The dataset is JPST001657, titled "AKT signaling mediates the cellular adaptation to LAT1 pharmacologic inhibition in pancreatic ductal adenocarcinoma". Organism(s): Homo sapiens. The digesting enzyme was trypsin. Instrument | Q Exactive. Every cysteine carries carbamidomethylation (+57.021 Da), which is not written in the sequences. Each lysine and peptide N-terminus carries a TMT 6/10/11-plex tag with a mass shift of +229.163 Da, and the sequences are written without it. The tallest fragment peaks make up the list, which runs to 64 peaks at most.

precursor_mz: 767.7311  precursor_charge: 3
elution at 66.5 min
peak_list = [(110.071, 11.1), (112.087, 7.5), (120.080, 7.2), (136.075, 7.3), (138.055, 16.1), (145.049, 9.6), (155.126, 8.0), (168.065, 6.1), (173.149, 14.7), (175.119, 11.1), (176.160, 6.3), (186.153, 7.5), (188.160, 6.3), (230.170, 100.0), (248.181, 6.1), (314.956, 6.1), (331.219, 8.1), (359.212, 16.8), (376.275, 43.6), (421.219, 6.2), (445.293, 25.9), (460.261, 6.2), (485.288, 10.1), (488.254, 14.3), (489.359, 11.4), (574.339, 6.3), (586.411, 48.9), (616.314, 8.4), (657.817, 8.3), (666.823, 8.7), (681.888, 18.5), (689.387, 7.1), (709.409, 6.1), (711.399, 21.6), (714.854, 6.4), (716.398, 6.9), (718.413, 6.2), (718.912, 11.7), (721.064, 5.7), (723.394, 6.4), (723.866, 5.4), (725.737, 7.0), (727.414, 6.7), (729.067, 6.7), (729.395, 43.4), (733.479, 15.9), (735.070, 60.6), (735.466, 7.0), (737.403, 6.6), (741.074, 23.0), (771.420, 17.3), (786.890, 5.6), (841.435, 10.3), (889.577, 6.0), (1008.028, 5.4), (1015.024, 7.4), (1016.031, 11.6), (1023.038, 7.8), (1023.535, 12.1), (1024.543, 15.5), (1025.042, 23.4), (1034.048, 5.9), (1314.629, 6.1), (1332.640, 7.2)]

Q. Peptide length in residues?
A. 14 residues long.

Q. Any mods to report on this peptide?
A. Yes, modified as follows: phosphorylation on S5.

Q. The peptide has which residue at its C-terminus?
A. Lysine, i.e. K.

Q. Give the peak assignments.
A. {"230.170": "tag ion", "735.070": "p-98^3", "586.411": "y3", "376.275": "y1", "445.293": "y5^2", "681.888": "y9^2", "359.212": "b1", "733.479": "y4", "488.254": "b2", "489.359": "y2", "841.435": "b5-98", "616.314": "b3", "657.817": "b9-98^2", "331.219": "a1", "112.087": "immonium R-17", "120.080": "immonium F", "716.398": "y10-98^2", "460.261": "a2", "421.219": "b5-98^2", "1314.629": "b9-98", "889.577": "y5"}

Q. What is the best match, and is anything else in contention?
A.
  EEQRS(+79.97)PFNDRFPLK (0.99)

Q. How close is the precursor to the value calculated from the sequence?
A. The m/z should be 767.7313 in theory, so the error is -0.2 ppm.

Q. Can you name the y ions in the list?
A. y1, y2, y3, y4, y5 and y9.